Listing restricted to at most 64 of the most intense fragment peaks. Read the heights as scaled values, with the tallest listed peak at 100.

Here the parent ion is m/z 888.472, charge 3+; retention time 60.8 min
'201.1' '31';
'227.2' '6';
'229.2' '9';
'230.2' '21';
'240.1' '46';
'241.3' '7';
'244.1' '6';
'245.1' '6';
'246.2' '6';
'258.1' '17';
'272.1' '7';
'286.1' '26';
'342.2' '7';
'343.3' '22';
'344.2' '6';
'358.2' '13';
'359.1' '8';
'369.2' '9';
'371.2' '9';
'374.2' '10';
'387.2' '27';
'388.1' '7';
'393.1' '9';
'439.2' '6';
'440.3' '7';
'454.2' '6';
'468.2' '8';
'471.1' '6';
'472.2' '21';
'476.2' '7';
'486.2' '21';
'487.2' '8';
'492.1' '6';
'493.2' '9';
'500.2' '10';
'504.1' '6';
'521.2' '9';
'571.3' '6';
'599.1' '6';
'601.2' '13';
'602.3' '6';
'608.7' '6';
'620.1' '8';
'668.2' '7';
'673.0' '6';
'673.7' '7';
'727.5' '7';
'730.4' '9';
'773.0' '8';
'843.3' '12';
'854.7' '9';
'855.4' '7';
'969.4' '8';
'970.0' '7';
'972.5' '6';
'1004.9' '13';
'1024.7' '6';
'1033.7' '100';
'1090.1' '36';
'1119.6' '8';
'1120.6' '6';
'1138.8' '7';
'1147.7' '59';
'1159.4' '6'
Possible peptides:
* VTGLDIGANDYVTKPFEIEELLAR - very strong, 99%
PTMs: none
Matched intensity: 32%
Protein: Uncharacterized transcriptional regulatory protein YkoG (ykoG, O34903)
Protein positions: 91-114
Organism: Bacillus subtilis
Observed mass: 2662.394 Da
Stretches of unproven order: V1-T2, I6-G7, N9-D10, Y11-K14, P15-F16, L22-R24
Ion assignments: b2 at 201.1; y2-NH3 at 229.2; b3-H2O at 240.1; b3 at 258.1; y3-NH3 at 342.2; y3 at 359.1; b4 at 371.2; y4-H2O at 454.2; b5-H2O at 468.2; y4 at 472.2; b5 at 486.2; b5 M+1 at 487.2; a6 at 571.3; y10(2+) at 608.7; y6 at 730.4; y7 at 843.3; y14(2+) at 854.7; y16(2+) at 969.4; y8 at 972.5; y17(2+) at 1004.9

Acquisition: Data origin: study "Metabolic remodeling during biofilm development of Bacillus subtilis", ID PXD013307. This one is from Bacillus subtilis subsp. subtilis NCIB 3610 = ATCC 6051 = DSM 10. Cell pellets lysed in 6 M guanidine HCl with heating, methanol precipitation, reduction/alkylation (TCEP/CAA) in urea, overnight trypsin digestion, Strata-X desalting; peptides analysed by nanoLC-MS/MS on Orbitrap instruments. Enzyme: trypsin. The data were collected using HCD fragmentation. Expect fragment mass errors of up to 0.5 m/z.